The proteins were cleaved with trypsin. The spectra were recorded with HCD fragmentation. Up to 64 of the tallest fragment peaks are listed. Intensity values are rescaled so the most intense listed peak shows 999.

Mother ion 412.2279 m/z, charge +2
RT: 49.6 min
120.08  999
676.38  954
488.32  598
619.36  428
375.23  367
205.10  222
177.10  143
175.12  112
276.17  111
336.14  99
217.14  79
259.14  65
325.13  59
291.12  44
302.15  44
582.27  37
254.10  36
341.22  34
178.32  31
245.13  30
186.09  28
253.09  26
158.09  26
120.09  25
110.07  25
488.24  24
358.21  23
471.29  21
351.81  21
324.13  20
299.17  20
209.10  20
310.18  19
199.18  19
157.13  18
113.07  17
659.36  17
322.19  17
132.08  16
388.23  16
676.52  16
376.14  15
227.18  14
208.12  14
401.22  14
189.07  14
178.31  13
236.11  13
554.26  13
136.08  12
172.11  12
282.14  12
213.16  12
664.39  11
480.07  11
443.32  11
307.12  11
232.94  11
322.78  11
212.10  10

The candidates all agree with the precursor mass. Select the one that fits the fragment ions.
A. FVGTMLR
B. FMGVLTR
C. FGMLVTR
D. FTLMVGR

C - FGMLVTR. Per candidate, the matched b and y ions number 2 for A, 5 for B, 9 for C and 2 for D.

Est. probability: 0.99
Annotated peaks: 120.08: Imm-F; 158.09: y1-NH3; 175.12: y1; 177.10: a2; 189.07: GM internal; 205.10: b2; 213.16: LV internal; 217.14: ML-CO internal; 245.13: ML internal; 259.14: y2-NH3; 276.17: y2; 302.15: GML internal; 310.18: y5 2+; 336.14: b3; 358.21: y3-NH3; 375.23: y3; 401.22: GMLV internal; 471.29: y4-NH3; 488.32: y4; 619.36: y5; 676.38: y6